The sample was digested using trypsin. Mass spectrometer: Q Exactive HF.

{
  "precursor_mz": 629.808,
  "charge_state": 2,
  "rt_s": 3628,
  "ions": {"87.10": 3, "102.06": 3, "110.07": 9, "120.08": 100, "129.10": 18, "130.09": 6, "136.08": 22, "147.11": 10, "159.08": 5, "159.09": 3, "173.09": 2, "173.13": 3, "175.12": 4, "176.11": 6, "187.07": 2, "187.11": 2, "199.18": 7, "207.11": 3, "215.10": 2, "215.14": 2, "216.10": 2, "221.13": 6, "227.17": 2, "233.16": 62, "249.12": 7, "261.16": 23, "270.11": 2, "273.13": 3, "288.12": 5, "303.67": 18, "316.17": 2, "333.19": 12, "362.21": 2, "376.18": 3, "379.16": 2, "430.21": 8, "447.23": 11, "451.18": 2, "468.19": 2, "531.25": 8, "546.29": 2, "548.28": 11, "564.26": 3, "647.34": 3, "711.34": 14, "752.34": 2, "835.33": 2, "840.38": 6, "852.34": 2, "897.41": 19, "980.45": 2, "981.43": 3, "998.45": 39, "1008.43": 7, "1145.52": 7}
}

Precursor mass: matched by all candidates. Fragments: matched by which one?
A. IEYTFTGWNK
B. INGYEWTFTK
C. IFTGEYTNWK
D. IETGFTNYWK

Answer: C
Number of matched b and y ions: 5 for A, 2 for B, 11 for C and 4 for D.

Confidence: very strong
Fragment ions: 102.06 is Imm-E, 120.08 is Imm-F, 129.10 is y1-H2O, 130.09 is y1-NH3, 136.08 is Imm-Y, 147.11 is y1, 159.08 is internal TG, 159.09 is Imm-W, 187.07 is internal GE, 216.10 is internal TN, 221.13 is internal FT-CO, 233.16 is a2, 249.12 is internal FT, 261.16 is b2, 270.11 is internal TGE-H2O, 288.12 is internal TGE, 316.17 is y2-NH3, 333.19 is y2, 362.21 is b3, 379.16 is internal YTN, 430.21 is y3-NH3, 447.23 is y3, 451.18 is internal TGEY, 531.25 is y4-NH3, 548.28 is y4, 564.26 is y9-H2O 2+, 711.34 is b6, 840.38 is y6, 897.41 is y7, 980.45 is y8-H2O, 981.43 is y8-NH3, 998.45 is y8, 1145.52 is y9